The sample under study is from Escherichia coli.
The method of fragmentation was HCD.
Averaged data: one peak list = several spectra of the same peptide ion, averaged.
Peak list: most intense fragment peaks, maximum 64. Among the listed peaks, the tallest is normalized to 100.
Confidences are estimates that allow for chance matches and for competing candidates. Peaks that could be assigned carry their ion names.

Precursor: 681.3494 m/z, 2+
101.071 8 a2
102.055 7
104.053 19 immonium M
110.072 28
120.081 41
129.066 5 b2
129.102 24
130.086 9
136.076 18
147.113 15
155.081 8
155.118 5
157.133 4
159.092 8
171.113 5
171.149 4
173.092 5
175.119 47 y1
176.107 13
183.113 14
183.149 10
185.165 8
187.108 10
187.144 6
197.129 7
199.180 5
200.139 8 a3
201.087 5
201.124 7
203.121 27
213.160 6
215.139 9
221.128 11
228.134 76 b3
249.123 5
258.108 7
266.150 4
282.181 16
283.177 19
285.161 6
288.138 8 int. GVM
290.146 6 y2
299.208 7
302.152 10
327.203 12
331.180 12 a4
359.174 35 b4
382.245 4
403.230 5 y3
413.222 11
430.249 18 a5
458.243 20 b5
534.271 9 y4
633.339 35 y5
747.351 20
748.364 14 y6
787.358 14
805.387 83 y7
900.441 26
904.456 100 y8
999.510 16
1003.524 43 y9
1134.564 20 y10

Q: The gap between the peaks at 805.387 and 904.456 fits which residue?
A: The step is 99.069; valine (V) has residue mass 99.068 and matches it.

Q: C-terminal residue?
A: R, that is, arginine.

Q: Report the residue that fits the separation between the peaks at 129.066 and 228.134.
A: The difference is 99.068, which corresponds to valine (V), residue mass 99.068.

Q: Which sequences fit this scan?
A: AGVMVVGDVMLDR
Assignment confidence: 0.99

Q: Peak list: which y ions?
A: y1, y2, y3, y4, y5, y6, y7, y8, y9 and y10.

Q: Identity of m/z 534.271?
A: The annotation at m/z 534.271 is y4, which stands for the last 4 residues (MLDR), charge 1+.

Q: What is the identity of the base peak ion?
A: The signal at m/z 904.456 corresponds to y8, namely the last 8 residues (VGDVMLDR), charge 1+.

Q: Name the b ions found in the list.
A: b2, b3, b4 and b5.